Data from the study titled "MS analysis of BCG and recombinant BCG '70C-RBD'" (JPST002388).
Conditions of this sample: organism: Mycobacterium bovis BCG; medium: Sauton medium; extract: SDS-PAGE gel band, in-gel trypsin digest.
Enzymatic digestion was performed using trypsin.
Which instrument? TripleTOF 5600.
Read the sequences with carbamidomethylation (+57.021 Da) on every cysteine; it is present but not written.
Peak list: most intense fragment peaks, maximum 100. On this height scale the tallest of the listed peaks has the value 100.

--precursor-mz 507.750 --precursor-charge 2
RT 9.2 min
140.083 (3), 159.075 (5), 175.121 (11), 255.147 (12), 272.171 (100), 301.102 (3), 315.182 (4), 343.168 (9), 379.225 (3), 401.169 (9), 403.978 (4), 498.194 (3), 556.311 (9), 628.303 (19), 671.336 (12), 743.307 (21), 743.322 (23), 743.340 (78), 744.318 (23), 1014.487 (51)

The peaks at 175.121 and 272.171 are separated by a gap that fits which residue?
Gap 97.050: proline (P), residue mass 97.053.

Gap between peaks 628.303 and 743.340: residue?
The gap comes to 115.037. The residue that fits is aspartate (D), residue mass 115.027.

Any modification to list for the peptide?
No, nothing to report.

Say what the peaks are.
* 175.121 = y1
* 272.171 = y2
* 343.168 = b3
* 628.303 = b6
* 743.340 = b7
* 255.147 = y2-17
* 159.075 = a2
* 315.182 = a3
* 1014.487 = precursor
* 401.169 = int. PTSD

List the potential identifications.
DARPTSDPR 98%

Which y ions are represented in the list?
y1 and y2.

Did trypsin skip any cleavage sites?
It has none.

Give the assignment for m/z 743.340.
The signal at m/z 743.340 corresponds to b7, namely the first 7 residues (DARPTSD), charge 1+.

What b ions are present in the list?
b3, b6 and b7.